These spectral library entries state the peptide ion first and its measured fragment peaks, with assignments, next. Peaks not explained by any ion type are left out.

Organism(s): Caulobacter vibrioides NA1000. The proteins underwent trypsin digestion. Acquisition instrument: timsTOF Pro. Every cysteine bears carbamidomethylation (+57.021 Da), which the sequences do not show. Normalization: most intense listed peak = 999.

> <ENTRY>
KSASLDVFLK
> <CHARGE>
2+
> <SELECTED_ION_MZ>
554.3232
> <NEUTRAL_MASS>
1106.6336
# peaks
260.20 [76] = y2
316.15 [211] = int(SLD)
407.27 [157] = y3
469.28 [22] = b5-H2O
506.33 [130] = y4
545.32 [30] = prec-H2O(2+)
584.30 [34] = b6-H2O
585.28 [60] = b6-NH3
602.31 [191] = b6
621.36 [78] = y5
673.39 [37] = a7
683.37 [44] = b7-H2O
684.35 [46] = b7-NH3
701.38 [208] = b7
734.44 [69] = y6
821.47 [91] = y7
831.42 [27] = b8-NH3
848.45 [116] = b8
892.51 [210] = y8
961.54 [91] = b9
979.54 [286] = y9
1107.64 [999] = prec
Posterior probability: 0.99

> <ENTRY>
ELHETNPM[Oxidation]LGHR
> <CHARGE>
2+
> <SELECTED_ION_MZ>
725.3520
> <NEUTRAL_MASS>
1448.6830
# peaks
369.20 [21] = y3
380.19 [56] = b3
491.22 [14] = b4-H2O
509.23 [106] = b4
572.29 [25] = y10-CH4SO(2+)
572.79 [26] = y10-CH4SO(2+) iso1
604.29 [97] = y10(2+)
610.28 [17] = b5
660.83 [23] = y11(2+)
662.37 [51] = y6-CH4SO
706.33 [28] = b6-H2O
776.41 [16] = y7-CH4SO
840.41 [53] = y7
941.46 [66] = y8
1006.50 [30] = y9-CH4SO
1070.50 [36] = y9
1189.54 [23] = y10-H2O
1190.56 [26] = y10-NH3
1275.59 [14] = b11
1449.69 [999] = prec
Posterior probability: 0.99

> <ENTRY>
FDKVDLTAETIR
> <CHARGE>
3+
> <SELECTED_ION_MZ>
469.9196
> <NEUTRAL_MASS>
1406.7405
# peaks
288.20 [59] = y2
345.69 [134] = y6(2+)
371.24 [60] = y3-H2O
389.25 [279] = y3
472.25 [55] = b4-H2O
500.28 [207] = y4-H2O
518.29 [999] = y4
589.33 [988] = y5
605.29 [323] = b5
621.84 [58] = y11-H2O(2+)
690.37 [370] = y6
718.38 [286] = b6
801.42 [107] = b7-H2O
Posterior probability: 0.99